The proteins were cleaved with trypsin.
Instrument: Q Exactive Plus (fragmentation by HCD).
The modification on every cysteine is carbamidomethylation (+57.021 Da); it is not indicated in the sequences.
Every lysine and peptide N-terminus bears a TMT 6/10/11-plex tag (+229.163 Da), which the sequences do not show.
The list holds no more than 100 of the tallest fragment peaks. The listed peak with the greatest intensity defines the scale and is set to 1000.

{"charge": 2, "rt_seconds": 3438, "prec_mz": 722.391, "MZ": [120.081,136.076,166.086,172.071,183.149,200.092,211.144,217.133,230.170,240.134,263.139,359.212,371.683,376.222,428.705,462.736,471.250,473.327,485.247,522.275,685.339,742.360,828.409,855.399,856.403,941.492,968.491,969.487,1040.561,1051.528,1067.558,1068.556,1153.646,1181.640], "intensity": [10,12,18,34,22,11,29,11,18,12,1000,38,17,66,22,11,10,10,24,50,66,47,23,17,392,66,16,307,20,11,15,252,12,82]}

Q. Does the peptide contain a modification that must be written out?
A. None.

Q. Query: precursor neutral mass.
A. Subtract 1.00728 from the m/z and multiply the result by 2: 1442.767 Da.

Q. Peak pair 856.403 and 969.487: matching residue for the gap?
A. Observed 113.084, residue mass 113.084, matched to leucine or isoleucine (L/I).

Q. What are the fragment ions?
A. {"166.086": "y1", "263.139": "y2", "376.222": "y3", "359.212": "b1", "522.275": "b2", "685.339": "b3", "742.360": "b4", "856.403": "b5", "969.487": "b6", "1068.556": "b7", "1181.640": "b8", "1051.528": "b7-NH3", "828.409": "a5", "941.492": "a6", "1040.561": "a7", "1153.646": "a8", "172.071": "int(GN)", "183.149": "int(LP-CO)", "211.144": "int(LP)", "120.081": "Imm-F", "136.076": "Imm-Y", "230.170": "cleaved tag"}

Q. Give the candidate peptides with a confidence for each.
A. EYYGNIVLPF (prob. 0.99)

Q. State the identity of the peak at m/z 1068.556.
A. The ion b7 accounts for m/z 1068.556: the first 7 residues (EYYGNIV), charge 1+.

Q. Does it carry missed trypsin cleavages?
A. No.

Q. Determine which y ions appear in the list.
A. y1, y2 and y3.